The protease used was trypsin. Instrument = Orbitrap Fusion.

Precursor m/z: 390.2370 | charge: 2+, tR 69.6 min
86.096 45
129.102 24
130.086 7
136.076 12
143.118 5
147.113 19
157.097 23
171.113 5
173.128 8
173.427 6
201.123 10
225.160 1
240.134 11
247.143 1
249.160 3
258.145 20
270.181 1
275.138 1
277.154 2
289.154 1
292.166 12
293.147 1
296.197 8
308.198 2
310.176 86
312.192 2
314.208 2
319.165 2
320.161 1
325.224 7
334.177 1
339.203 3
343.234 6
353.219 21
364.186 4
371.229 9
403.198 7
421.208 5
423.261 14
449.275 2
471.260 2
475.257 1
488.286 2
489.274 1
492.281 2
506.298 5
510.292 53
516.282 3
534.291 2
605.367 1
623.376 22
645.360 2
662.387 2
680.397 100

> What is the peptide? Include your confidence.
VGISIYK [0.99]

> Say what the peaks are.
mz,ion
147.113,y1
310.176,y2
423.261,y3
510.292,y4
623.376,y5
312.192,y5++
680.397,y6
157.097,b2
270.181,b3
130.086,y1-NH3
292.166,y2-H2O
293.147,y2-NH3
492.281,y4-H2O
605.367,y5-H2O
662.387,y6-H2O
339.203,b4-H2O
129.102,a2
143.118,int GI-CO
171.113,int GI
173.128,int IS-CO
201.123,int IS
240.134,int GIS-H2O
249.160,int IY-CO
258.145,int GIS
277.154,int IY
296.197,int ISI-H2O
314.208,int ISI
364.186,int SIY
371.229,int GISI
86.096,immonium L/I
136.076,immonium Y